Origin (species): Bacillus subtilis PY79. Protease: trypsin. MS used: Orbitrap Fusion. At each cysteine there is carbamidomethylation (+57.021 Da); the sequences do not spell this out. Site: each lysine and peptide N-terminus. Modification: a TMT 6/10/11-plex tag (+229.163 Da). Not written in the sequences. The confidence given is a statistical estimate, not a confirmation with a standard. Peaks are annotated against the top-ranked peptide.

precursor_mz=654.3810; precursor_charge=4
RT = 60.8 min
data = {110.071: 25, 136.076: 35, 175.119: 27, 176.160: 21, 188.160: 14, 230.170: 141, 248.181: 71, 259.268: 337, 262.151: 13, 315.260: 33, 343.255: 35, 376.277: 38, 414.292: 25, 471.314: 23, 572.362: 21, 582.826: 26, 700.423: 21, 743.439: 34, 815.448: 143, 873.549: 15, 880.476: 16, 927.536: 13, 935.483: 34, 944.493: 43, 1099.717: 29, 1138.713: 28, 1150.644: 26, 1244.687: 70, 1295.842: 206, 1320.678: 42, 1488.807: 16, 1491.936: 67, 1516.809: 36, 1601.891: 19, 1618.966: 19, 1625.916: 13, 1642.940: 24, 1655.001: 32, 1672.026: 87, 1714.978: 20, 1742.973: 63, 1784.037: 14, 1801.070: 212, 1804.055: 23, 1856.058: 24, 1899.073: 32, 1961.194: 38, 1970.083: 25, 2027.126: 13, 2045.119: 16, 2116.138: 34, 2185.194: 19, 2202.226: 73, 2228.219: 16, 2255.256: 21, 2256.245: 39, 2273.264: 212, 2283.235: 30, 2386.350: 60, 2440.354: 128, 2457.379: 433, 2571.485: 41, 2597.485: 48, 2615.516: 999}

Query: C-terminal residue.
Arginine, symbol R.

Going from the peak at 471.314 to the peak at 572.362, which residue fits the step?
The gap amounts to 101.048; the matching residue is threonine (T) at residue mass 101.048.

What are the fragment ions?
y1 +R 175.12 | y5 873.55 | y7 +LL 1099.72 | y9 +PV 1295.84 | y12 +YGR 1672.03 | b1 +L 343.26 | b2 +A 414.29 | b3 +G 471.31 | b4 +T 572.36 | b5 +Q 700.42 | b6 +D 815.45 | y4-17 743.44 | y11-17 1491.94 | y12-17 1655.00 | y18-17 2255.26 | a1 315.26 | imm Y 136.08 | cleaved tag 230.17 | y18-17 isotope 2256.25

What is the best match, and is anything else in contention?
LAGTQDQYGRPVLLLNNKR (confidence 0.90)